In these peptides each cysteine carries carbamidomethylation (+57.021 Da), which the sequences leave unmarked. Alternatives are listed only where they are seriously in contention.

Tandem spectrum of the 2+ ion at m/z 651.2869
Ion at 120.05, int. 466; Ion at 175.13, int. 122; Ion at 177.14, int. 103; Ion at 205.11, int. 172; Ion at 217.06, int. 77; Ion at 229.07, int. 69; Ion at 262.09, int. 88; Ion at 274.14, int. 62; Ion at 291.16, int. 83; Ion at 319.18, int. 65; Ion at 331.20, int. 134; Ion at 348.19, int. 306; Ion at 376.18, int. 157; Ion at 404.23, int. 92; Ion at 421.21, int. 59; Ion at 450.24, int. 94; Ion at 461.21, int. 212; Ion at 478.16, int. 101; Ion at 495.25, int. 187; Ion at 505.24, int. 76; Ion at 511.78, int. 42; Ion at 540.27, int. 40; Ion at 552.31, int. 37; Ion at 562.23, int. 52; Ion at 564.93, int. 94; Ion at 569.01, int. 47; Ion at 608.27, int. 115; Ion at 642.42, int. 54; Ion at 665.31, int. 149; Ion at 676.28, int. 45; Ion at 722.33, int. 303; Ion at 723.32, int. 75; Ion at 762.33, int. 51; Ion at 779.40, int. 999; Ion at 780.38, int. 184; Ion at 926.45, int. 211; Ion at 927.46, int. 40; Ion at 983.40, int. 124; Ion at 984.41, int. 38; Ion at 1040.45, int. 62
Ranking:
1. FGGGGFGGGFGGGDR (confidence 99%)
Formula: C57H76N18O18; Calculated mass: 1300.5585 Da; Error: +0.6 ppm; Residues the ladder does not order: F1-G2, G12-D14
Matched peaks:
- y1, 175.13
- a2, 177.14
- b2, 205.11
- b3, 262.09
- a4, 291.16
- b4, 319.18
- a5, 348.19
- b5, 376.18
- y4, 404.23
- y5, 461.21
- a6, 495.25
- b6-H2O, 505.24
- y12-H2O^2+, 511.78
- y13-H2O^2+, 540.27
- a7, 552.31
- b7-H2O, 562.23
- y6, 608.27
- p-H2O^2+, 642.42
- y7, 665.31
- b9-H2O, 676.28
- y8, 722.33
- y8 13C, 723.32
- y9-NH3, 762.33
- y9, 779.40
- y9 13C, 780.38
- y10, 926.45
- y11, 983.40
- y12, 1040.45

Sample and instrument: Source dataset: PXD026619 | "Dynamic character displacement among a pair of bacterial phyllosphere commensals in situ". The study covers Rhizobium sp. Leaf68 and Sphingomonas sp. Leaf257. Proteolytic enzyme: trypsin. Fragmentation was carried out by HCD, with Orbitrap Fusion as the instrument. Fragments were measured at unit resolution, so match them within 0.5 m/z.